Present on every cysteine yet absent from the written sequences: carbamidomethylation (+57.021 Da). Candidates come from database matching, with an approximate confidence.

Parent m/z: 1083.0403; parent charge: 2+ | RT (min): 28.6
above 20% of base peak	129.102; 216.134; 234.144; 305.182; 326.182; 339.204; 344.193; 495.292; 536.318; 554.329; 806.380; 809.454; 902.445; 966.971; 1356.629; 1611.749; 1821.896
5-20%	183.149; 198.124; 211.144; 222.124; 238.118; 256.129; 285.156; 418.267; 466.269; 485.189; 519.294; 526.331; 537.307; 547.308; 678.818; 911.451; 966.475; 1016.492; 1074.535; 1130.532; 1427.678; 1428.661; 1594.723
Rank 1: SKQPLPSAPENNPEEELASK
Confidence: 99%
Other candidates: n/a
Mods: none
Monoisotopic mass: 2164.0648 Da
Precursor mass error: +0.6 ppm
Matched intensity: 94%
Observed mass: 2164.066 Da
Residues the ladder does not order: S1-K2, P4-L5, P6-S7, P9-E10, P13-E15, S19-K20
Identified fragments: 129.10 -> y1-H2O | 183.15 -> int PL-CO | 198.12 -> b2-H2O | 211.14 -> int PL | 216.13 -> b2 | 234.14 -> y2 | 238.12 -> int PSA-H2O | 256.13 -> int PSA | 305.18 -> y3 | 326.18 -> b3-H2O | 339.20 -> int QPL | 344.19 -> b3 | 418.27 -> y4 | 466.27 -> int PLPSA | 485.19 -> int PEEE | 526.33 -> a5 | 536.32 -> b5-H2O | 537.31 -> b5-NH3 | 547.31 -> y5 | 554.33 -> b5 | 678.82 -> y12++ | 806.38 -> y15++ | 809.45 -> b8 | 902.45 -> y8 | 911.45 -> y17++ | 966.48 -> b18++ | 966.97 -> y18-NH3++ | 1016.49 -> y9 | 1074.54 -> parent-NH3++ | 1130.53 -> y10 | 1356.63 -> y12 | 1427.68 -> y13 | 1594.72 -> y15-NH3 | 1611.75 -> y15 | 1821.90 -> y17

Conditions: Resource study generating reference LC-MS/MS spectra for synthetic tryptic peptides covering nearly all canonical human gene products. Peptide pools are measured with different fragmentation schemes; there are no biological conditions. Sample conditions: run type: standard. Fragmentation was done with HCD. The sample consists of synthetic peptides.